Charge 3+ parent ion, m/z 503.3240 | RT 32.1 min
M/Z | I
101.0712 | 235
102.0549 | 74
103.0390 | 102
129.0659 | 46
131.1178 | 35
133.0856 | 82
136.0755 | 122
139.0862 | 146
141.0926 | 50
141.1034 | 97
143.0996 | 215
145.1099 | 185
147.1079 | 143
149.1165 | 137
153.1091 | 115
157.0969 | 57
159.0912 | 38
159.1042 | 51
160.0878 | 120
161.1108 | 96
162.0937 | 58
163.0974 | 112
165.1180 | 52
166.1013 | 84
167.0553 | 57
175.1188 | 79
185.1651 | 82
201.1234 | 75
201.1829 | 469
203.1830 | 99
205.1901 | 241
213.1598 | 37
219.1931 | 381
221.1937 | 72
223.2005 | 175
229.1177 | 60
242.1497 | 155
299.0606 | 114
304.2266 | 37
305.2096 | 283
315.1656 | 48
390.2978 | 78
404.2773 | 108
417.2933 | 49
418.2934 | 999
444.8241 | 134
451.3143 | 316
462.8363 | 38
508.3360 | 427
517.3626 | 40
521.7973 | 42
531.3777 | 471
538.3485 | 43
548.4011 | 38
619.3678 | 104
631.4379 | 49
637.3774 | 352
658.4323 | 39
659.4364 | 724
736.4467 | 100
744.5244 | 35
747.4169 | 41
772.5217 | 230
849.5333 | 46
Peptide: [+304.2054]-IIQLVEGK[+304.2054] [almost certain]
Modifications: an iTRAQ 8-plex tag on the N-terminus and an iTRAQ 8-plex tag on K8; Chemical formula: C55[13C]14H122N16[15N]2O18; Calculated mass: 1506.9595 Da; Precursor mass error: -6.2 ppm; Stretches of unproven order: none
Fragment matches:
* 451.3143 = y(1)
* 508.3360 = y(2)
* 637.3774 = y(3)
* 736.4467 = y(4)
* 849.5333 = y(5)
* 418.2934 = b(1)
* 531.3777 = b(2)
* 659.4364 = b(3)
* 772.5217 = b(4)
* 619.3678 = y(3)-H2O
* 390.2978 = a(1)
* 631.4379 = a(3)
* 744.5244 = a(4)
* 185.1651 = int LV-CO
* 201.1234 = int VE-CO
* 213.1598 = int LV
* 229.1177 = int VE
* 242.1497 = int IQ
* 101.0712 = Imm-Q
* 102.0549 = Imm-E
* 305.2096 = tag ion

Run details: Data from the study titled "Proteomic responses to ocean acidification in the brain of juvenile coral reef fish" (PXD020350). The specimen is from Acanthochromis polyacanthus. The sample: material: whole brain; time: juvenile, 5 weeks old; extract: protein, tryptic peptides, SCX fractionated; mixed channels: control and elevated CO2 (short-term, long-term, inter-generational) for sensitive and tolerant parental phenotypes. Enzyme used for proteolysis: trypsin. Run on Q Exactive HF.